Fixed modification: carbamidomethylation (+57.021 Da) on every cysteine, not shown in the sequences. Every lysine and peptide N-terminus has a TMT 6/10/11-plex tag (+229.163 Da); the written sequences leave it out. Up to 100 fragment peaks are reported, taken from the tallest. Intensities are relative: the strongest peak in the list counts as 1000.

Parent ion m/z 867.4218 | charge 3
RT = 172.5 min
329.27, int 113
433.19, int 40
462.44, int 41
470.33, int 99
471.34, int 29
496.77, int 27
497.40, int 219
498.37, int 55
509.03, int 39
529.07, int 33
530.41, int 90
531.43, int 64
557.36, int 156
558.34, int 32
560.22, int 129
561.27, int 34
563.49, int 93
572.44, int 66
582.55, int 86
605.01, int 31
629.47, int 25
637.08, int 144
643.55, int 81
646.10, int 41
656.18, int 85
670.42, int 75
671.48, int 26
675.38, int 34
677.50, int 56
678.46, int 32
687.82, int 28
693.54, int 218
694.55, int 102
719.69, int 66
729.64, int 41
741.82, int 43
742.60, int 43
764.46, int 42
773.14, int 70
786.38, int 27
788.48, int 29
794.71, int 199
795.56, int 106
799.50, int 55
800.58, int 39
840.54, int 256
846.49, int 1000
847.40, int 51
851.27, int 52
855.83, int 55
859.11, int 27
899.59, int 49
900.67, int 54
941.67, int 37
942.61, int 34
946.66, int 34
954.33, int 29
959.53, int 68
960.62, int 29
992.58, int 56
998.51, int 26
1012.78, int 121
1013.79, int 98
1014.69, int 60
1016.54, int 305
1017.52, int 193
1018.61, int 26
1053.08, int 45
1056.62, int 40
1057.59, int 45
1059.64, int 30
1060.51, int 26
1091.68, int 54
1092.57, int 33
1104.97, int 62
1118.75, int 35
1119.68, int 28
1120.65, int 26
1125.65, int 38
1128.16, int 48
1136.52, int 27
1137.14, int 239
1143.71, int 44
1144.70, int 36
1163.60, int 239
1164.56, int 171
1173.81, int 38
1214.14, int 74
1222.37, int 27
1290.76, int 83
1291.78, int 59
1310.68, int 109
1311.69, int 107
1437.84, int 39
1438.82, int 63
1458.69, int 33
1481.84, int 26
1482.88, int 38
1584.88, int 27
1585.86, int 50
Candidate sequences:
  VPAPVTM(ox)DSFFFGCELSGHTR, 99%
Mods: oxidation on M7 | Theoretical neutral mass: 2599.2402 Da | Error: +1.3 ppm | Backbone bonds with an ion: 15 of 20 | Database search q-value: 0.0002 | Protein: Nucleoplasmin-3 (NPM3, O75607) | Species: Homo sapiens | Measured neutral mass: 2599.244 Da | Stretches of unproven order: P2-A3, P4-V5, G18-R21
Interpreted peaks:
- 1016.54: y9
- 1163.60: y10
- 497.40: b3
- 693.54: b5
- 794.71: b6
- 1017.52: y9 isotope
- 1164.56: y10 isotope
- 557.36: y5
- 637.08: b10-H2O(2+) or y16(3+)
- 329.27: b1
- 1310.68: y11
- 1311.69: y11 isotope
- 795.56: b6 isotope
- 694.55: b5 isotope
- 470.33: y4
- 582.55: y10(2+)
- 656.18: y11(2+)
- 1290.76: b10
- 670.42: y6
- 959.53: y8
- 1291.78: b10 isotope
- 799.50: y7
- 498.37: b3 isotope
- 1143.71: b9
- 1056.62: b8
- 1437.84: b11
- 1125.65: b9-H2O
- 941.67: b7
- 1144.70: b9 isotope
- 558.34: y5 isotope
- 960.62: y8 isotope
- 471.34: y4 isotope
- 1584.88: b12
- 671.48: y6 isotope
- 998.51: y9-H2O

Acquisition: The sample comes from Homo sapiens. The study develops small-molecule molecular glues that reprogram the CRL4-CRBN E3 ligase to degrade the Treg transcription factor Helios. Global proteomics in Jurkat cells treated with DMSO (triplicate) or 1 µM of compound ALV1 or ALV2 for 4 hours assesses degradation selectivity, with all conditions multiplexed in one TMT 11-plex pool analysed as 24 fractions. Protein cleavage by trypsin. MS instrument: Orbitrap Fusion Lumos | fragmentation: CID. The fragment scans are low resolution (about ±0.5 m/z).